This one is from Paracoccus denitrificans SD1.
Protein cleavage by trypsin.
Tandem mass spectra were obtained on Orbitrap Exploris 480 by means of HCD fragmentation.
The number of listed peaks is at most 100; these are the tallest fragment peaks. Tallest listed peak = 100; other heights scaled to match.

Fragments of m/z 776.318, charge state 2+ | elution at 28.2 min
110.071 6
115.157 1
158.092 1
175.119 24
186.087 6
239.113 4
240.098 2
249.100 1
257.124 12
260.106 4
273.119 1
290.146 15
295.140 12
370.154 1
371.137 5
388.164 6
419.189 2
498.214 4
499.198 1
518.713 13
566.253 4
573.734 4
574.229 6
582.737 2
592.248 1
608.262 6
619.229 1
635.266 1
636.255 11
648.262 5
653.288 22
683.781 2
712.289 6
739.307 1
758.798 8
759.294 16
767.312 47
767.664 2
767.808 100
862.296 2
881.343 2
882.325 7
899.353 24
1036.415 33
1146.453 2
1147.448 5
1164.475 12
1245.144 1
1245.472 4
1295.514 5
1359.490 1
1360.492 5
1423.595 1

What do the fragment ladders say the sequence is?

For the precursor at m/z 776.318 in charge state 2+, the neutral mass is 1550.621 Da.

Start at 19.018 (water plus a proton) and follow the y series from the C-terminus:
y1 175.119: +156.101 = R
y2 290.146: +115.027 = D
y3 419.189: +129.043 = E
y4 566.253: +147.064 = F
y? 1036.415: +470.162 = an unread stretch
y? 1164.475: +128.060 = Q
y? 1295.514: +131.039 = M
Step from the last y ion to MH+: 256.11 = maybe Q + Q

The b series goes from the N-terminus, and its starting value is a proton (1.007):
b2 186.087: +185.080 = a gap, perhaps A + N, or G + Q
b3 257.124: +71.037 = A
b4 388.164: +131.040 = M
b6 653.288: +265.124 = a gap, perhaps H + Q
b8 899.353: +246.065 = a gap, perhaps D + M

b 653.288 plus y 1036.415 differs from the neutral mass plus two protons by 137.07 = H
b 899.353 plus y 566.253 differs from the neutral mass plus two protons by 87.03 = S

Reading, N- to C-terminus: <185.080>AMQH<246.065>SFEDR (unresolved stretches are given as masses).

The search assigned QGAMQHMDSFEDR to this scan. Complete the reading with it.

QG accounts for the 185.080 gap (calc. 185.080).
MD accounts for the 246.065 gap (calc. 246.067).
Whole peptide: calculated 1550.624 Da, measured 1550.621.

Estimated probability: 0.99
Identified fragments:
| m/z | ion |
|---|---|
| 110.07 | imm(H) |
| 158.09 | a2 |
| 175.12 | y1 |
| 186.09 | b2 |
| 239.11 | b3-H2O |
| 240.10 | b3-NH3 |
| 257.12 | b3 |
| 260.11 | int MQ |
| 273.12 | y2-NH3 |
| 290.15 | y2 |
| 370.15 | b4-H2O |
| 371.14 | b4-NH3 |
| 388.16 | b4 |
| 419.19 | y3 |
| 498.21 | b5-H2O |
| 499.20 | b5-NH3 |
| 518.71 | y8 2+ |
| 566.25 | y4 |
| 573.73 | y9-H2O 2+ |
| 574.23 | y9-NH3 2+ |
| 582.74 | y9 2+ |
| 635.27 | b6-H2O |
| 636.26 | b6-NH3 |
| 648.26 | y10 2+ |
| 653.29 | b6 |
| 683.78 | y11 2+ |
| 712.29 | y12 2+ |
| 767.31 | prec-H2O 2+ |
| 767.81 | prec-NH3 2+ |
| 881.34 | b8-H2O |
| 882.33 | b8-NH3 |
| 899.35 | b8 |
| 1036.42 | y8 |
| 1146.45 | y9-H2O |
| 1147.45 | y9-NH3 |
| 1164.48 | y9 |
| 1245.47 | b11-NH3 |
| 1295.51 | y10 |
| 1360.49 | b12-NH3 |